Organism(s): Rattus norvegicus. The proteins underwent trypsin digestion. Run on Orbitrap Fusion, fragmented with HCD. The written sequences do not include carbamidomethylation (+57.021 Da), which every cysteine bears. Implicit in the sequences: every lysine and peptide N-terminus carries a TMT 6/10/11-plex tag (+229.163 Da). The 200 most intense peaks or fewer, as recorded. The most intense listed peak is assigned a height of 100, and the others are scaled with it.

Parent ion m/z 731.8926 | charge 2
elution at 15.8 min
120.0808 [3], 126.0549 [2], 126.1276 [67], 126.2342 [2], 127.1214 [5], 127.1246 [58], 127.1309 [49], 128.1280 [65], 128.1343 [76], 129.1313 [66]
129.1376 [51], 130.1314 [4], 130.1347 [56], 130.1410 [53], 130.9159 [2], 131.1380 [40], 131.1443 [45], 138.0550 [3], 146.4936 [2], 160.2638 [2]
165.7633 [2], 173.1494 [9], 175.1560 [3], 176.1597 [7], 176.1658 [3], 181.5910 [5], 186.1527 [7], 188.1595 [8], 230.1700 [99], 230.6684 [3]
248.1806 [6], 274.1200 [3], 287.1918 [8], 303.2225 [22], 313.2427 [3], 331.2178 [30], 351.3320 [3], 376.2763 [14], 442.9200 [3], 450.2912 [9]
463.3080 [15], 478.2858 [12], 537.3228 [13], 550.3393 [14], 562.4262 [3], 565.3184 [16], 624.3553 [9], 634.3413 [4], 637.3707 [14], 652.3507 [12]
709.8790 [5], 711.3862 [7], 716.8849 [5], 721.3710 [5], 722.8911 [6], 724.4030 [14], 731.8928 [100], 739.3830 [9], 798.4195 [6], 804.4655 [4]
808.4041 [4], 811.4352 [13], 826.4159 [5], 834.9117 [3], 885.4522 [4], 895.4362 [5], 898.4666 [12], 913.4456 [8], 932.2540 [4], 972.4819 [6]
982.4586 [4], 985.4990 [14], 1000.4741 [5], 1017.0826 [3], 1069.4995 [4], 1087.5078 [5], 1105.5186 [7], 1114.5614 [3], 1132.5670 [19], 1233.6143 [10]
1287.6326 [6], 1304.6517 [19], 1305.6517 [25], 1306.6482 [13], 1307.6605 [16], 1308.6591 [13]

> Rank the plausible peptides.
TFSSSSSSSK
P(correct): 99%

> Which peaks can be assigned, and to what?
mz,ion
120.0808,immonium F
126.1276,reporter
127.1214,reporter
127.1246,reporter
127.1309,reporter
128.1280,reporter
128.1343,reporter
129.1313,reporter
129.1376,reporter
130.1314,reporter
130.1347,reporter
130.1410,reporter
131.1380,reporter
131.1443,reporter
230.1700,intact tag
303.2225,a_1
331.2178,b_1
376.2763,y_1
450.2912,a_2
463.3080,y_2
478.2858,b_2
537.3228,a_3
550.3393,y_3
565.3184,b_3
624.3553,a_4
634.3413,b_4-H2O
637.3707,y_4
652.3507,b_4
711.3862,a_5
721.3710,b_5-H2O
722.8911,prec-H2O++
724.4030,y_5
731.8928,prec++
739.3830,b_5
798.4195,a_6
808.4041,b_6-H2O
811.4352,y_6
826.4159,b_6
885.4522,a_7
895.4362,b_7-H2O
898.4666,y_7
913.4456,b_7
972.4819,a_8
982.4586,b_8-H2O
985.4990,y_8
1000.4741,b_8
1069.4995,b_9-H2O
1087.5078,b_9
1114.5614,y_9-H2O
1132.5670,y_9

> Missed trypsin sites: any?
It has none.

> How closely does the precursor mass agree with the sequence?
Expected m/z 731.8931; deviation -0.7 ppm.